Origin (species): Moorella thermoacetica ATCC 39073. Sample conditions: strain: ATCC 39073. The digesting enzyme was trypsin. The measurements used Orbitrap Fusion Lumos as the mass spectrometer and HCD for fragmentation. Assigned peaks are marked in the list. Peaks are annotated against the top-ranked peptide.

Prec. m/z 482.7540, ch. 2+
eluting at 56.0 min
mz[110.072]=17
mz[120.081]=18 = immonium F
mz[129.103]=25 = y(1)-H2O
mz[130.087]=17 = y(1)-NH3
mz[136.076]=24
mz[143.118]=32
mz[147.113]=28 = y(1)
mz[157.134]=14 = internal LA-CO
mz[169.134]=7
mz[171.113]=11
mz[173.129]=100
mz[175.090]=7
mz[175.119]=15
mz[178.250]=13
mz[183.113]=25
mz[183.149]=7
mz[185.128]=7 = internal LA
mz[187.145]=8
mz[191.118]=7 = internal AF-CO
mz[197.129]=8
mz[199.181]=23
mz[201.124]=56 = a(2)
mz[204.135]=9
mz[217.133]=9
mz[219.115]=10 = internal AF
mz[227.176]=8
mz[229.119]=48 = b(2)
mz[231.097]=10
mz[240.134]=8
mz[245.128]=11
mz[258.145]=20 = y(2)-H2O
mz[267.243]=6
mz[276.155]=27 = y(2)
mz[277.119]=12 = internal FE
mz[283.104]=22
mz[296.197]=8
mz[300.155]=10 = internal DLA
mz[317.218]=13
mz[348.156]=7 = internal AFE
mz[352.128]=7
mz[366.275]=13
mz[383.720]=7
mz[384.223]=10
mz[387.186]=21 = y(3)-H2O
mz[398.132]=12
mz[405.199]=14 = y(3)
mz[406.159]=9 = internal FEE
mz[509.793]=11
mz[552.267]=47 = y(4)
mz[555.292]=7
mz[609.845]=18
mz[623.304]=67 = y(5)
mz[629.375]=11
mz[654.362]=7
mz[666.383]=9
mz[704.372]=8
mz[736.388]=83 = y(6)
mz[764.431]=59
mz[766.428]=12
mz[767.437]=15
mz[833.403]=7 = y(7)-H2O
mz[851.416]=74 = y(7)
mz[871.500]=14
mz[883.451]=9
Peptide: LDLAFEEK [0.99]
Elemental formula: C44H69N9O15
Calculated monoisotopic mass: 963.4913 Da
Mass error: +2.2 ppm
Share of listed intensity explained: 50%
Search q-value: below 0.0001
Order taken from the database: none